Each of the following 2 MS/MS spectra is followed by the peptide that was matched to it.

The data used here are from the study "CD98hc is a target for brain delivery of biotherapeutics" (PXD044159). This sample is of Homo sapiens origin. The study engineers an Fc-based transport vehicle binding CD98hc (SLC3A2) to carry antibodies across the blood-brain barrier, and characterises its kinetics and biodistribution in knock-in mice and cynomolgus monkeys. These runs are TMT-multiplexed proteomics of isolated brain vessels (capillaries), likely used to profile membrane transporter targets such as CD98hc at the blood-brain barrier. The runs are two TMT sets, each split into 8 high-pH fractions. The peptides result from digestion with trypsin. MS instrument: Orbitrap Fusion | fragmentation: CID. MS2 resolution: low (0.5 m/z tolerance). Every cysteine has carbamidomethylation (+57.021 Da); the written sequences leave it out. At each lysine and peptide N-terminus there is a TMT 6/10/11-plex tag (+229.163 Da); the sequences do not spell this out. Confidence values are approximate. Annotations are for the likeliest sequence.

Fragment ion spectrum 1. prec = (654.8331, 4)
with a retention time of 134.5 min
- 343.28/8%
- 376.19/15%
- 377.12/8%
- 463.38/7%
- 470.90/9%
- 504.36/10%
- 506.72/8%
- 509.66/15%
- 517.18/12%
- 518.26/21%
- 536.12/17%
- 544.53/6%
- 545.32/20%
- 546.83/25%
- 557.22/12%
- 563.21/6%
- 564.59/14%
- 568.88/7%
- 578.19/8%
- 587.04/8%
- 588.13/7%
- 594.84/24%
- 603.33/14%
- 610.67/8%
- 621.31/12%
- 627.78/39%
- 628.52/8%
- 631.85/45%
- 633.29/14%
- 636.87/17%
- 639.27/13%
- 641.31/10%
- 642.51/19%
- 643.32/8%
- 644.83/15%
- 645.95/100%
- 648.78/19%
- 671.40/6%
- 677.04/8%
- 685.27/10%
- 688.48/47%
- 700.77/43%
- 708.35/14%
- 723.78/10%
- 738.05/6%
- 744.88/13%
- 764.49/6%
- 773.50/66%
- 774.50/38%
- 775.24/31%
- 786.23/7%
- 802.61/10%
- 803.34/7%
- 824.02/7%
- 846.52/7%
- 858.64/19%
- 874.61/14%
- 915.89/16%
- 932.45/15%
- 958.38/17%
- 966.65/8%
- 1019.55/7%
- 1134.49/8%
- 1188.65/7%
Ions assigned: 517.18 [y4], 463.38 [y8^2], 506.72 [y9^2 +S], 563.21 [y10^2 +L], 688.48 [y12^2 +SY], 744.88 [y13^2 +L], 773.50 [y14^2 +G], 858.64 [y16^2 +GL], 915.89 [y17^2 +D], 966.65 [y18^2 +T], 557.22 [b3 +DPD], 685.27 [b4 +Q], 786.23 [b5 +T], 846.52 [b14^2], 764.49 [y14-H2O^2], 644.83 [y11^2 or y18^3], 958.38 [b7 or b16^2]
Suggested sequence: DPDQTDGLGLSYLSSHIANVER
Assignment confidence: firm, 99%

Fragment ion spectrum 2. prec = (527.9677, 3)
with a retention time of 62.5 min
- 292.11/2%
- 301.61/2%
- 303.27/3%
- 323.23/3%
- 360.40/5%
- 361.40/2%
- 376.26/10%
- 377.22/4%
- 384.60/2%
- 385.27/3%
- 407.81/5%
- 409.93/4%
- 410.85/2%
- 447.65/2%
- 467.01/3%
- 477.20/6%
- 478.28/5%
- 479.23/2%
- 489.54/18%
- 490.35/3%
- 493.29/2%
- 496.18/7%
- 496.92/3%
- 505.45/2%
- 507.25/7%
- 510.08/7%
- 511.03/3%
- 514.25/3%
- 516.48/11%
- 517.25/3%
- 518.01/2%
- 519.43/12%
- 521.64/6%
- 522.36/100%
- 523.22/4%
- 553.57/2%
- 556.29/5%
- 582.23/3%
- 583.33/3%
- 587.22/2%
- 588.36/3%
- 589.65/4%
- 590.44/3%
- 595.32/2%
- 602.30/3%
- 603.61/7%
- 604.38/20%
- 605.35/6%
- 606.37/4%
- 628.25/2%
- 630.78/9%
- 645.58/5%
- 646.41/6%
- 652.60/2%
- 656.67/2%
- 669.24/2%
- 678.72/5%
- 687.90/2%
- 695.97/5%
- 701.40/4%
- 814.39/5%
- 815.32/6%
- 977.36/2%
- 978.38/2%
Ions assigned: 376.26 [y1 +K], 701.40 [b5], 814.39 [b6 +L], 489.54 [b7^2 +Y], 588.36 [y3-NH3], 522.36 [precursor-H2O^3]
Suggested sequence: AEAEALYQTK
Assignment confidence: good, 90%